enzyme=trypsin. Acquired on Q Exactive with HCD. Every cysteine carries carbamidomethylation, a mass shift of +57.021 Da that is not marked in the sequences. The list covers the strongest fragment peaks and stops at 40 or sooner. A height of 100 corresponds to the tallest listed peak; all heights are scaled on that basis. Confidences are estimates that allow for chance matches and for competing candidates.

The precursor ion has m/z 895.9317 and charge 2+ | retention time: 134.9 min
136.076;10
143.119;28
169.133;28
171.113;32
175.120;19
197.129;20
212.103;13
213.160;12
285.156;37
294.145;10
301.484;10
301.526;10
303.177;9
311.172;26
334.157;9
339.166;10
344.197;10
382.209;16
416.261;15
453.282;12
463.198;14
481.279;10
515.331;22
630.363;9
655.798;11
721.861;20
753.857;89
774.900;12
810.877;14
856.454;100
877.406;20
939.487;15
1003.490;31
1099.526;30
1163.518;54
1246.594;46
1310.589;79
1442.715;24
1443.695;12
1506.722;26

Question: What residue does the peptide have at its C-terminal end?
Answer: Residue: arginine (R).

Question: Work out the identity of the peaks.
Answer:
mz,ion
175.12,y1
303.18,y2
416.26,y3
515.33,y4
630.36,y5
856.45,y7
1003.49,y8
1163.52,y9
1310.59,y10
655.80,y10++
1506.72,y12
753.86,y12++
810.88,y13++
171.11,b2
285.16,b3
382.21,b4
481.28,b5
939.49,y8-CH4SO
1099.53,y9-CH4SO
1246.59,y10-CH4SO
1442.72,y12-CH4SO
721.86,y12-CH4SO++
143.12,a2
453.28,a5
169.13,PV-CO internal
197.13,PV internal
212.10,NP internal
213.16,VL internal
311.17,VNP internal
344.20,PVF internal

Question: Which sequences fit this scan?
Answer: AVNPVFCM(ox)PEDVLQR (99%)